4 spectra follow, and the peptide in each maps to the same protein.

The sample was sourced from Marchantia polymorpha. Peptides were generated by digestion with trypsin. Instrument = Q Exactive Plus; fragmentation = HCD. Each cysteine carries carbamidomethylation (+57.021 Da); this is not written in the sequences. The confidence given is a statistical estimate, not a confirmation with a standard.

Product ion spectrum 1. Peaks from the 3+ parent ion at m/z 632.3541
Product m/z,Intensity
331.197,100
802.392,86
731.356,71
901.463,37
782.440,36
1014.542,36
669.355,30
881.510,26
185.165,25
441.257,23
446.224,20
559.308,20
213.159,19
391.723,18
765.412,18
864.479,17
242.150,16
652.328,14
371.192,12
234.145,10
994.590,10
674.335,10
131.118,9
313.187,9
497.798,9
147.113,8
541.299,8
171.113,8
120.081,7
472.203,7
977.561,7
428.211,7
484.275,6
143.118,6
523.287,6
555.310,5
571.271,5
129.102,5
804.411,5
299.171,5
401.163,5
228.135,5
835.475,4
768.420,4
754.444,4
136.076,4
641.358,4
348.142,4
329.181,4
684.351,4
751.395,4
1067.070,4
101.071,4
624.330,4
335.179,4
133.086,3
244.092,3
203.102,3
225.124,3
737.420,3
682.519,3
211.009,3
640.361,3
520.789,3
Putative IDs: {"LQELANLVLVAGDIDPSK": 0.99}
Assignments: 101.071 is imm. Q; 129.102 is y1-H2O; 143.118 is internal VA-CO; 147.113 is y1; 171.113 is internal VA; 185.165 is internal LV-CO; 213.159 is internal LV; 225.124 is b2-NH3; 228.135 is internal NL; 234.145 is y2; 242.150 is b2; 244.092 is internal AGD; 299.171 is internal LAN; 313.187 is y3-H2O; 331.197 is y3; 371.192 is b3; 401.163 is internal GDID; 428.211 is y4-H2O; 446.224 is y4; 484.275 is b4; 541.299 is y5-H2O; 555.310 is b5; 559.308 is y5; 641.358 is a6; 652.328 is b6-NH3; 669.355 is b6; 674.335 is y6; 731.356 is y7; 754.444 is a7; 765.412 is b7-NH3; 782.440 is b7; 802.392 is y8; 864.479 is b8-NH3; 881.510 is b8; 901.463 is y9; 977.561 is b9-NH3; 994.590 is b9; 1014.542 is y10

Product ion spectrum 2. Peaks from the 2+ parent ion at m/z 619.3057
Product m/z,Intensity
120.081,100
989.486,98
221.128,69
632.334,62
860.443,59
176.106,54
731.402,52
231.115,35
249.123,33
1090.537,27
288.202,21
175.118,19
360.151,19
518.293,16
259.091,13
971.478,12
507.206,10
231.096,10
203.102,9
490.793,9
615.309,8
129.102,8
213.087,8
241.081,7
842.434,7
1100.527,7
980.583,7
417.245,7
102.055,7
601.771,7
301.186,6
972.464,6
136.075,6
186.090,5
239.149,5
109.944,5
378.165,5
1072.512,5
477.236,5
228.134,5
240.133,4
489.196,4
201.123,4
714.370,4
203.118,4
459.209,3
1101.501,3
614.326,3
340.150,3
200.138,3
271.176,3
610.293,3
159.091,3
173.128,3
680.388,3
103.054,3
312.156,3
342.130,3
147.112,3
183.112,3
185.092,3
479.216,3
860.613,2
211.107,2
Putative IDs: {"FTEEVNTEIR": 0.99}
Assignments: 102.055 is imm. E; 120.081 is imm. F; 175.118 is y1; 203.102 is internal TE-CO; 213.087 is internal TE-H2O; 221.128 is a2; 231.096 is internal TE; 231.115 is b2-H2O; 241.081 is internal EE-H2O; 249.123 is b2; 259.091 is internal EE; 271.176 is y2-NH3; 288.202 is y2; 360.151 is b3-H2O; 378.165 is b3; 417.245 is y3; 459.209 is internal TEEV; 489.196 is b4-H2O; 507.206 is b4; 518.293 is y4; 614.326 is y5-H2O; 615.309 is y5-NH3; 632.334 is y5; 714.370 is y6-NH3; 731.402 is y6; 842.434 is y7-H2O; 860.443 is y7; 971.478 is y8-H2O; 972.464 is y8-NH3; 989.486 is y8; 1090.537 is y9

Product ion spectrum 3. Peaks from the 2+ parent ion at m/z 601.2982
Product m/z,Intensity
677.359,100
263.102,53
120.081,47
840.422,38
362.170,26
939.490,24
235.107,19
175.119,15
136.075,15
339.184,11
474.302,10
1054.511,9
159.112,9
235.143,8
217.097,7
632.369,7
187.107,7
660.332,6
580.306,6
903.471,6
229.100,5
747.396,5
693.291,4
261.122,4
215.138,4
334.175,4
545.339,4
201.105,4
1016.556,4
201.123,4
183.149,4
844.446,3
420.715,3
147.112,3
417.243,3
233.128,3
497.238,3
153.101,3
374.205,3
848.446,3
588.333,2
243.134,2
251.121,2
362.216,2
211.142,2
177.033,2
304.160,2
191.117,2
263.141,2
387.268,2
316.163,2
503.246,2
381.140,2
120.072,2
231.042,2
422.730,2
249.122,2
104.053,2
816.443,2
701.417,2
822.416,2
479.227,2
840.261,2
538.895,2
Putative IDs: {"FDVYPYLER": 0.99}
Assignments: 120.081 is imm. F; 136.075 is imm. Y; 175.119 is y1; 215.138 is internal LE-CO; 233.128 is internal YP-CO; 235.107 is a2; 243.134 is internal LE; 261.122 is internal YP; 263.102 is b2; 304.160 is y2; 334.175 is a3; 339.184 is y5++; 362.170 is b3; 374.205 is internal PYL; 417.243 is y3; 420.715 is y6++; 503.246 is internal PYLE; 580.306 is y4; 660.332 is y5-NH3; 677.359 is y5; 822.416 is y6-H2O; 840.422 is y6; 939.490 is y7; 1054.511 is y8
Probable co-eluting peptide: SVLSDIGADVVK/2 at m/z 601.84, with 147.112 is y1; 187.107 is b2; 588.333 is y6; 701.417 is y7; 816.443 is y8; 903.471 is y9; 1016.556 is y10

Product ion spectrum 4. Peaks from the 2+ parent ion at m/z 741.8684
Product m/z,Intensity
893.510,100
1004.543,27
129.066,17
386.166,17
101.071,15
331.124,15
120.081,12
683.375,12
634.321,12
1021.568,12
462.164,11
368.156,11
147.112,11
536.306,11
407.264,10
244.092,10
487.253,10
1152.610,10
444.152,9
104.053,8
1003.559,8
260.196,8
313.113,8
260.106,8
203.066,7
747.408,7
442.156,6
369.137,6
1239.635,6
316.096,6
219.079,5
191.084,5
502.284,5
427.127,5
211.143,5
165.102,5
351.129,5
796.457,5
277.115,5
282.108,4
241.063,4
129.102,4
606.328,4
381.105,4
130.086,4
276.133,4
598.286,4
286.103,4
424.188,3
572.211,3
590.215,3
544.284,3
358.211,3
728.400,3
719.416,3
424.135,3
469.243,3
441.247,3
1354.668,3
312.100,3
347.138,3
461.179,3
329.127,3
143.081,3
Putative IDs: {"GADSMQPLFEFLK": 0.99}
Assignments: 101.071 is a2; 104.053 is imm. M; 120.081 is imm. F; 129.066 is b2; 129.102 is y1-H2O; 130.086 is y1-NH3; 147.112 is y1; 191.084 is internal SM-CO; 203.066 is internal DS; 211.143 is internal PL; 219.079 is internal SM; 244.092 is b3; 260.106 is internal MQ; 260.196 is y2; 277.115 is internal FE; 313.113 is b4-H2O; 329.127 is internal SMQ-H2O; 331.124 is b4; 347.138 is internal SMQ; 358.211 is internal PLF; 407.264 is y3; 424.188 is internal FEF; 444.152 is b5-H2O; 462.164 is b5; 487.253 is internal PLFE; 502.284 is y8-H2O++; 536.306 is y4; 572.211 is b6-H2O; 634.321 is internal PLFEF; 683.375 is y5; 747.408 is internal PLFEFL; 796.457 is y6; 893.510 is y7; 1003.559 is y8-H2O; 1004.543 is y8-NH3; 1021.568 is y8; 1152.610 is y9; 1239.635 is y10; 1354.668 is y11

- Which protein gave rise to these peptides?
  Sucrose synthase (MARPO_0122s0057, A0A2R6W9W3).

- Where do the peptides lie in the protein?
  GADSMQPLFEFLK (168-180), FDVYPYLER (378-386), FTEEVNTEIR (387-396), LQELANLVLVAGDIDPSK (595-612).

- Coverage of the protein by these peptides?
  Sequence coverage is 6% (50 of 832 residues).